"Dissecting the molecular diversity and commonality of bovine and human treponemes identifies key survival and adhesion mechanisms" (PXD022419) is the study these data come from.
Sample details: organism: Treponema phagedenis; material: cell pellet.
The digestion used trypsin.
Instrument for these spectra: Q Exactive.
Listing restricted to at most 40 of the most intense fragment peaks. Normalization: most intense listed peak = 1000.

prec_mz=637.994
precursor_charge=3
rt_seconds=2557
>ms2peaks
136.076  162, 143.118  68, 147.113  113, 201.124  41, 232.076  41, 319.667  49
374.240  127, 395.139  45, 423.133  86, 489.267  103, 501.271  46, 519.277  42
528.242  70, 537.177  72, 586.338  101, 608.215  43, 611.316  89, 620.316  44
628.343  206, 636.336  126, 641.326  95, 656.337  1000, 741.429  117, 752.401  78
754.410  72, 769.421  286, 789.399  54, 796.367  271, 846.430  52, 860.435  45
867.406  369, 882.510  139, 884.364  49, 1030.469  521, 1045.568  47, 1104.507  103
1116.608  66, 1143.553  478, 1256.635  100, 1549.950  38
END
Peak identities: 147.113 (y1 +K); 374.240 (y3 +NI); 489.267 (y4 +D); 636.336 (y5 +F); 796.367 (y6 +C(+57.02)); 867.406 (y7 +A); 1030.469 (y8 +Y); 1143.553 (y9 +L); 1256.635 (y10 +I); 519.277 (b5); 656.337 (b6 +H); 769.421 (b7 +I); 882.510 (b8 +L); 1045.568 (b9 +Y); 1116.608 (b10 +A); 789.399 (y13-H2O^2+); 501.271 (b5-H2O); 319.667 (b6-H2O^2+); 752.401 (b7-NH3); 628.343 (a6); 741.429 (a7); 232.076 (int. AC(+57.02)); 395.139 (int. YAC(+57.02)); 423.133 (int. C(+57.02)FD); 537.177 (int. C(+57.02)FDN); 136.076 (imm. Y)
Match: KSTTTHILYAC(+57.02)FDNIK [99%]
Modified residues: carbamidomethylation on C11
Calculated mass: 1910.9560 Da
Backbone bonds with an ion: 10 of 15
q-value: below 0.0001
Source protein: Small ribosomal subunit protein uS7 (rpsG, A0A0B7GTV5)
Location: 36-51
Precursor neutral mass: 1910.960 Da
Order not shown by the fragments: K1-T5, N14-I15